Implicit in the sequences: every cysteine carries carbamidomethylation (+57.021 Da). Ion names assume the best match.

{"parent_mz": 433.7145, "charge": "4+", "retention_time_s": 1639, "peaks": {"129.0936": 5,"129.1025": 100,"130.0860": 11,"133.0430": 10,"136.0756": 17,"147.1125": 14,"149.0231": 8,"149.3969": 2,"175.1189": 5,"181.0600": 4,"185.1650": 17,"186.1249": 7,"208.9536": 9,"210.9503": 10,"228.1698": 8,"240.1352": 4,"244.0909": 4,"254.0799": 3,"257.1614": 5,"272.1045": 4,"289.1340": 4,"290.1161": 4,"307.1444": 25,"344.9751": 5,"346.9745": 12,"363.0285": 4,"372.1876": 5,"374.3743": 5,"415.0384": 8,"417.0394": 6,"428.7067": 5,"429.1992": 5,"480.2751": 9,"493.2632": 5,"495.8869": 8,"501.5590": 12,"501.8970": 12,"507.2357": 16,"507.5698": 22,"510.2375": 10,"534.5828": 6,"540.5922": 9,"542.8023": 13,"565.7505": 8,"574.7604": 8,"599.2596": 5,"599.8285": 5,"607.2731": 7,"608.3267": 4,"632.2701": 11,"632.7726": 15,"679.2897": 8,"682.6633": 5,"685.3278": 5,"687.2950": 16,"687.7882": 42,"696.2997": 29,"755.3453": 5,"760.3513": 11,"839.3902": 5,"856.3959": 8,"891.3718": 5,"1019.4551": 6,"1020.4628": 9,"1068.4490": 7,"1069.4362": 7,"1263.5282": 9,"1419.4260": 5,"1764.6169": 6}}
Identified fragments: y1 147.1125, y2 307.1444, y4 599.2596, y5 755.3453, y6 856.3959, y6 2+ 428.7067, y7 1019.4551, y7 2+ 510.2375, y8 2+ 574.7604, y9 1263.5282, y9 2+ 632.2701, y10 2+ 696.2997, y11 2+ 760.3513, y11 3+ 507.2357, y1-H2O 129.1025, y1-NH3 130.0860, y2-H2O 289.1340, y2-NH3 290.1161, y8-H2O 2+ 565.7505, y10-H2O 2+ 687.2950, y10-NH3 2+ 687.7882, a2 185.1650, KQD internal 372.1876, C(cam) immonium 133.0430, Y immonium 136.0756, y11 3+ isotope 507.5698, y9 2+ isotope 632.7726
Best candidate: IVKQDEYTRYECK, 0.99
Mods: only the fixed ones | Formula: C75H118N20O25S | Calculated mass: 1730.8298 Da | Bond coverage: 10 of 12 | Measured neutral mass: 1730.829 Da | Residues whose order the peaks leave open: I1-V2, Y10-E11

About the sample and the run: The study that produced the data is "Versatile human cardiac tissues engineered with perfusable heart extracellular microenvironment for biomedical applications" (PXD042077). Sample from Sus scrofa domesticus. Conditions of this sample: material: decellularized heart extracellular matrix hydrogel. Digested with trypsin. Fragment spectra were generated by HCD and measured on Q Exactive HF.